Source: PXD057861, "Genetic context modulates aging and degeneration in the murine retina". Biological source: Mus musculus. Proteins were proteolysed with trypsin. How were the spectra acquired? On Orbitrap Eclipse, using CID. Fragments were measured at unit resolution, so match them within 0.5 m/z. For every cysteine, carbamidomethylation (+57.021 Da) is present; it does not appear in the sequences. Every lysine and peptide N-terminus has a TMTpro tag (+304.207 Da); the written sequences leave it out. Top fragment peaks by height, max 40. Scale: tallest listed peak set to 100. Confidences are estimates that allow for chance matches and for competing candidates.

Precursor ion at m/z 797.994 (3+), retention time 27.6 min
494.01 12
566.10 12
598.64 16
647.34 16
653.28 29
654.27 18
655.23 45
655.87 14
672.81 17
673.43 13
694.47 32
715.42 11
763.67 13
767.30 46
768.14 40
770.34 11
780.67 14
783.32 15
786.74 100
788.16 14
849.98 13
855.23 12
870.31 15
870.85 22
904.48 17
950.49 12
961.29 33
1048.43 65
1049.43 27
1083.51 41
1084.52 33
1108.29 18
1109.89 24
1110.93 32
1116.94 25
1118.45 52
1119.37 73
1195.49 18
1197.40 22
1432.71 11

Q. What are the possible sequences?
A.
#1 TCQCNDNFSGHNCGTCR - 99%

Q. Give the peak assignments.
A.
- y10++, 598.64
- y5, 653.28
- y11++, 655.23
- b8++, 672.81
- b3, 694.47
- y6, 767.30
- y14++, 849.98
- b12++, 870.85
- y7, 904.48
- b13++ or b5-H2O, 950.49
- y8, 961.29
- y9, 1048.43
- y9 iso1, 1049.43
- b6, 1083.51
- b6 iso1, 1084.52
- b16++, 1109.89
- y10, 1195.49
- b7, 1197.40

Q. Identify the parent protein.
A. 5,6-dihydroxyindole-2-carboxylic acid oxidase (Tyrp1, P07147), residues 98 to 114.

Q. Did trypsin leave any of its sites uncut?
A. Zero.